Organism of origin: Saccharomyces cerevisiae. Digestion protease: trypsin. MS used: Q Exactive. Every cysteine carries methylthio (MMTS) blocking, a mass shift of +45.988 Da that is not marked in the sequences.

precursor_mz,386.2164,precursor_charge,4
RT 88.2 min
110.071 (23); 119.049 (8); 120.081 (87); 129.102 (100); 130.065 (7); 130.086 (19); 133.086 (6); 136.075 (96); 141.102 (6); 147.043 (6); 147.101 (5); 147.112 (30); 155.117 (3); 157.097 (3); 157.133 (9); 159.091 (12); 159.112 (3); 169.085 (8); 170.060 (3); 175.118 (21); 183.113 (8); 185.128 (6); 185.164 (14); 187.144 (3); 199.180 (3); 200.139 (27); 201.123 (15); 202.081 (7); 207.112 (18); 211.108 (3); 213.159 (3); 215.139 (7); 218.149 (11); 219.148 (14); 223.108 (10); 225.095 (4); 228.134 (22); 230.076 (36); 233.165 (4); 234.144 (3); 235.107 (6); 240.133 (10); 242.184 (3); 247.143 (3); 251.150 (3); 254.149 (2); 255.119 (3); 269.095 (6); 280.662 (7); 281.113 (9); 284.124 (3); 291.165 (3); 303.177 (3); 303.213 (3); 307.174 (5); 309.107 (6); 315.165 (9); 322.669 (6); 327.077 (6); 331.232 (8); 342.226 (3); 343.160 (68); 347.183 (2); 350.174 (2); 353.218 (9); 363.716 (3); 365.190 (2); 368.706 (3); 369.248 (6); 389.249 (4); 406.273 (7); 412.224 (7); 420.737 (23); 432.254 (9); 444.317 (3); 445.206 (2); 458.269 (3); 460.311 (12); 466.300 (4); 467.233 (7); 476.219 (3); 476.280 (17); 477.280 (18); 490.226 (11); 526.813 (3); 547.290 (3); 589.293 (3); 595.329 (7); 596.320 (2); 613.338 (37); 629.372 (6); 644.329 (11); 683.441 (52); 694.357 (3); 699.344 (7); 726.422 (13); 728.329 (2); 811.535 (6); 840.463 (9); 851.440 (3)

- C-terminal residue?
  K (lysine).

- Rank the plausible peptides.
  1) NDIFVINIHSNKK [99%]

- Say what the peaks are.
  [(147.112, "y1"), (389.249, "y3"), (476.280, "y4"), (613.338, "y5"), (307.174, "y5++"), (726.422, "y6"), (363.716, "y6++"), (840.463, "y7"), (420.737, "y7++"), (477.280, "y8++"), (526.813, "y9++"), (230.076, "b2"), (343.160, "b3"), (490.226, "b4"), (589.293, "b5"), (129.102, "y1-H2O"), (130.086, "y1-NH3"), (458.269, "y4-H2O"), (595.329, "y5-H2O"), (596.320, "y5-NH3"), (412.224, "y7-NH3++"), (202.081, "a2"), (315.165, "a3"), (365.190, "internal NIH"), (467.233, "internal HSNK"), (110.071, "imm(H)"), (120.081, "imm(F)")]
Probably mixed in: YAIKPAALLAK/3 at m/z 386.91, with y2 218.149, b2 235.107, y3 331.232, y4 444.317, y7 683.441, y8 811.535